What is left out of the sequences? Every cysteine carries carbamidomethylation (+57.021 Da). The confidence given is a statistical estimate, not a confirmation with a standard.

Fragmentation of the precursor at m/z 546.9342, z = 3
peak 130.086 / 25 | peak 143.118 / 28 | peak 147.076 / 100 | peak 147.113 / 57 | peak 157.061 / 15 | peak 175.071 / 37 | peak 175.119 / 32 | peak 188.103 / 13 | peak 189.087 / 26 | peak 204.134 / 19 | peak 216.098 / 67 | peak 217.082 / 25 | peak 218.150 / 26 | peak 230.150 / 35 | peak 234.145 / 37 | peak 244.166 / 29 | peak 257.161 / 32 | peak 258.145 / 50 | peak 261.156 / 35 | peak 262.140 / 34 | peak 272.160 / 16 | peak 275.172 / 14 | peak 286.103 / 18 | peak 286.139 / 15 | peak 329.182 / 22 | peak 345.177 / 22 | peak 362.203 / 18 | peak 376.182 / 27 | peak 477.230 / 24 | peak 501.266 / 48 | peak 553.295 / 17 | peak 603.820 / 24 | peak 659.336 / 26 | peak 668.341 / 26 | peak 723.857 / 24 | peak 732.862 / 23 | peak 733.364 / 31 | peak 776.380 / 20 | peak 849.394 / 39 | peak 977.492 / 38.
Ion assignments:
147.076 a2
216.098 int. QS
147.113 y1
258.145 int. EK
501.266 int. KKDE
849.394 y7
977.492 y8
175.071 b2
234.145 y2
230.150 int. TK
733.364 y12²⁺ M+1
189.087 int. SE-CO
668.341 y11²⁺
659.336 y11-H2O²⁺
217.082 int. SE
130.086 y1-NH3
477.230 y4
603.820 y10²⁺
723.857 y12-H2O²⁺
732.862 y12²⁺
345.177 y3-NH3
776.380 y13²⁺
362.203 y3
286.103 b3-H2O
553.295 y9²⁺
157.061 b2-H2O
188.103 int. QS-CO
Candidate sequences:
1) SSEETKKDEKDQSK, 0.99
Modified residues: none | Formula: C65H111N19O30 | Matched intensity: 73% | Backbone bonds with an ion: 11 of 13 | Neutral mass: 1637.781 Da | Residues whose order the peaks leave open: D8-K10

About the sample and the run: Organism(s): Homo sapiens. Recorded for this sample: clinical group: histologically normal; time: fetal; material: gut; extract: SDS-PAGE gel protein fractionation; method: gel fractionation, LTQ Orbitrap Velos; fraction: 10. Digestion enzyme: trypsin. Fragmentation by HCD.